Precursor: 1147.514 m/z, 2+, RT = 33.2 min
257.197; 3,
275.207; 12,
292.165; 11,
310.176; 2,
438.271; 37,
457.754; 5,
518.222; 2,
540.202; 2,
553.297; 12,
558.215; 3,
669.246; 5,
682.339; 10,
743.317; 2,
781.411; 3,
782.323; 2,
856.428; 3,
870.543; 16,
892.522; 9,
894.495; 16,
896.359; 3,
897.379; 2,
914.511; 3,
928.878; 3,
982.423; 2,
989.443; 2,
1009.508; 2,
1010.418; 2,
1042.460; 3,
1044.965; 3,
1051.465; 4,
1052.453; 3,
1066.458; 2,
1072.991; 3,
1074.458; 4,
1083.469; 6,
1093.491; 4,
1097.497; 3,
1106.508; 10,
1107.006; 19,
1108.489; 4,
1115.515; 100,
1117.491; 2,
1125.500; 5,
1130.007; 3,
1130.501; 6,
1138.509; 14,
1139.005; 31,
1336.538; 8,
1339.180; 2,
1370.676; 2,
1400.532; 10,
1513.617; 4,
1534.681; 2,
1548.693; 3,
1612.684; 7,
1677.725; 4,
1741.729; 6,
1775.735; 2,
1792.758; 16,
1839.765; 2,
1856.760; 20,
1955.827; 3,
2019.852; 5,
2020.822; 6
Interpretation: TSQNSELNNM[+15.9949]QDLVEDYKK and a sodium ion in place of a proton (+21.982 Da), position not fixed by the fragments, fairly high
Peak identities: 275.207: y2, 438.271: y3, 553.297: y4, 682.339: y5, 781.411: y6, 894.495: y7, 1009.508: y8, 989.443: y16++, 518.222: b5, 669.246: b6, 782.323: b7, 896.359: b8, 1010.418: b9, 1400.532: b12, 1513.617: b13, 1612.684: b14, 1741.729: b15, 1856.760: b16, 1074.458: b18++, 257.197: y2-H2O, 1044.965: y17-NH3++, 1336.538: b12-CH4SO, 1548.693: b14-CH4SO, 1677.725: b15-CH4SO, 1792.758: b16-CH4SO, 1955.827: b17-CH4SO, 982.423: a9, 1115.515: parent-CH4SO++, 1138.509: parent-H2O++, 1139.005: parent-NH3++, 292.165: internal-YK

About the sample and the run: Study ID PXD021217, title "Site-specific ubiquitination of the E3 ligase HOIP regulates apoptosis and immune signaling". Taxon: Homo sapiens. Linear TUBE pulldown from HEK293T lysates, SDS-PAGE with silver staining, HOIP band and above excised, in-gel trypsin digestion; nanoLC C18 1 h gradient on Q Exactive Plus, data-dependent top12 HCD. Recorded for this sample: strain: HEK293T; material: cells; extract: GST-linear TUBE pulldown, in-gel tryptic digest. Cleaved with trypsin. Peptides were fragmented with HCD.